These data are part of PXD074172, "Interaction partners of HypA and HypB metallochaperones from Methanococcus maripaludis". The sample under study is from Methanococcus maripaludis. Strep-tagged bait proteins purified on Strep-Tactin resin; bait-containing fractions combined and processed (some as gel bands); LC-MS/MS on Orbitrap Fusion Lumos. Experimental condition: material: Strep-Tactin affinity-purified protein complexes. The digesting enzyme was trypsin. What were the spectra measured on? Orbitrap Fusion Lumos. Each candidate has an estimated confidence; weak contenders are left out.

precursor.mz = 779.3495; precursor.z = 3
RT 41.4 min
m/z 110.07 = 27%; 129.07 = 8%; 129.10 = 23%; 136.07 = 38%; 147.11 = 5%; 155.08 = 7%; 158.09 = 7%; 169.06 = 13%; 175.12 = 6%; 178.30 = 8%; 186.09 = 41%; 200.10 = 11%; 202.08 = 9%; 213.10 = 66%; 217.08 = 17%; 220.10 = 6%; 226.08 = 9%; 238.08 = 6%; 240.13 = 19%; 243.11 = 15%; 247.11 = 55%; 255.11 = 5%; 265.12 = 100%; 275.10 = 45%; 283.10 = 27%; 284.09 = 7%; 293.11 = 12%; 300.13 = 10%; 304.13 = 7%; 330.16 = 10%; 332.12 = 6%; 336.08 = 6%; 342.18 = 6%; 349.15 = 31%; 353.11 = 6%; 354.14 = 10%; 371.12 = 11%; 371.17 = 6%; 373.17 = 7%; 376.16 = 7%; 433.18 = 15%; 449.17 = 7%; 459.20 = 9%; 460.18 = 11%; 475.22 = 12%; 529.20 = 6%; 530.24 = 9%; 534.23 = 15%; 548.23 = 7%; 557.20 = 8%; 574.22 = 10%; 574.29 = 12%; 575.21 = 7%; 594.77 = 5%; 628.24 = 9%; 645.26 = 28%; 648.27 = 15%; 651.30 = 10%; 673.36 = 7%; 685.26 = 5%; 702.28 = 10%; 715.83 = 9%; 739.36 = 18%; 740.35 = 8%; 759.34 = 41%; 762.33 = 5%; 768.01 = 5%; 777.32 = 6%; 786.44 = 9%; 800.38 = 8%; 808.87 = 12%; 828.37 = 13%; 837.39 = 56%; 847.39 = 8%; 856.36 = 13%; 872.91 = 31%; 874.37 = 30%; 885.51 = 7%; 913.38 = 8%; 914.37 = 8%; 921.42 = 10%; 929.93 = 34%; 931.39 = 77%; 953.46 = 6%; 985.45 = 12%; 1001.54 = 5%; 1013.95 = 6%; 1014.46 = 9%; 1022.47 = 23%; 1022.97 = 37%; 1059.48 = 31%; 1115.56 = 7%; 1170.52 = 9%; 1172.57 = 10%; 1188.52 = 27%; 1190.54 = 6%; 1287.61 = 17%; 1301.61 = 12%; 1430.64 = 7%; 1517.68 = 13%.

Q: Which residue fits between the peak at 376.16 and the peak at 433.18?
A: Gap of 57.02 observed, consistent with residue mass 57.02 for glycine (G).

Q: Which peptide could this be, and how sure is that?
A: EYGQNAGVSEIEKGPENTGYHG
Confidence: confident, 99%

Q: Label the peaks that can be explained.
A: 213.10 [y2 +HG], 376.16 [y3 +Y], 433.18 [y4 +G], 534.23 [y5 +T], 648.27 [y6 +N], 777.32 [y7 +E], 874.37 [y8 +P], 931.39 [y9 +G], 1059.48 [y10 +K], 530.24 [y10++], 1188.52 [y11 +E], 594.77 [y11++], 1301.61 [y12 +I], 651.30 [y12++], 1430.64 [y13 +E], 715.83 [y13++], 1517.68 [y14 +S], 759.34 [y14++], 808.87 [y15++ +V], 837.39 [y16++ +G], 872.91 [y17++ +A], 929.93 [y18++ +N], 1022.47 [y20++ +GQ], 293.11 [b2 +EY], 856.36 [y8-H2O], 913.38 [y9-H2O], 1170.52 [y11-H2O], 921.42 [y18-NH3++], 985.45 [y19-NH3++], 1013.95 [y20-NH3++], 275.10 [b2-H2O], 332.12 [b3-H2O], 460.18 [b4-H2O], 574.22 [b5-H2O], 645.26 [b6-H2O], 702.28 [b7-H2O], 265.12 [a2], 129.07 [AG internal], 155.08 [GP internal], 158.09 [GQ-CO internal], 186.09 [GQ internal], 217.08 [SE internal], 243.11 [QN internal], 300.13 [GQN internal], 330.16 [SEI internal], 342.18 [NAGV internal], 349.15 [YGQ internal], 371.17 [GQNA internal], 373.17 [GVSE internal], 459.20 [SEIE internal], 110.07 [H immonium], 136.07 [Y immonium], 1014.46 [y20-NH3++ iso1], 1022.97 [y20++ iso1]

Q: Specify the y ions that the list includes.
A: y2, y3, y4, y5, y6, y7, y8, y9, y10, y11, y12, y13, y14, y15, y16, y17, y18 and y20.

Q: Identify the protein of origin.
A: Transitional endoplasmic reticulum ATPase (HNP85_001613, A0A8T4H7K9), residues 767 to 788 (not unique: other genes encoding it, 4).